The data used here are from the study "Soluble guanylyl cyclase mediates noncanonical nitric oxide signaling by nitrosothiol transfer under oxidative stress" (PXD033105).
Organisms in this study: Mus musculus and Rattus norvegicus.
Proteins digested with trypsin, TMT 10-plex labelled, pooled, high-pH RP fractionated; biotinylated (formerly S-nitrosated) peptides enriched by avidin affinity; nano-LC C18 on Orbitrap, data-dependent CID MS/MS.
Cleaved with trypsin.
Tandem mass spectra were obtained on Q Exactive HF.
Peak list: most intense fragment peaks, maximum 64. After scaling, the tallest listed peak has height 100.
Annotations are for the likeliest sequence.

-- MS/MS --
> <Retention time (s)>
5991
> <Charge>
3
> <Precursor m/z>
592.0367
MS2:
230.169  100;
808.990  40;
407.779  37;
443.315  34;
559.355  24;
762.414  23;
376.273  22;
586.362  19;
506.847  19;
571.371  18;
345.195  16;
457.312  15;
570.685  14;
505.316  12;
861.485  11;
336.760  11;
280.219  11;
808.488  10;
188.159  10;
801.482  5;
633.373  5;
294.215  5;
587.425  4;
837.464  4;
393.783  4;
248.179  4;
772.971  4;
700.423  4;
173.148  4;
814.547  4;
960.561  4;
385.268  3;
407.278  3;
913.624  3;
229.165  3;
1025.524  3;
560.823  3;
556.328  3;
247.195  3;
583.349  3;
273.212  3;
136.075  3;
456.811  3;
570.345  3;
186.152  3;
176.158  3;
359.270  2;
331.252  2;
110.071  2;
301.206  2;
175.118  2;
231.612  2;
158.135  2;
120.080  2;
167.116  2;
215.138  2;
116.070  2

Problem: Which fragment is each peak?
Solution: y1 = 376.273 | y2 = 505.316 | y3 = 633.373 | y4 = 762.414 | y5 = 861.485 | y6 = 960.561 | b1 = 587.425 | b1^2 = 294.215 | b3 = 814.547 | b3^2 = 407.779 | b4 = 913.624 | b4^2 = 457.312 | b5^2 = 506.847 | b6^2 = 571.371 | prec-NH3^3 = 586.362 | cleaved tag = 230.169

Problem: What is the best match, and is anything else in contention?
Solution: (tmt)-K(tmt)LNVVEQEK(tmt) - firm

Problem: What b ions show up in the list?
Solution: b1, b3, b4, b5 and b6.

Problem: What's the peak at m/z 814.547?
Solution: The ion b3 gives the peak at m/z 814.547; it corresponds to the first 3 residues (KLN), charge 1+.

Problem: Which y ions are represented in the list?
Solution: y1, y2, y3, y4, y5 and y6.

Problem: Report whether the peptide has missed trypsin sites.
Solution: missed=1; after K1.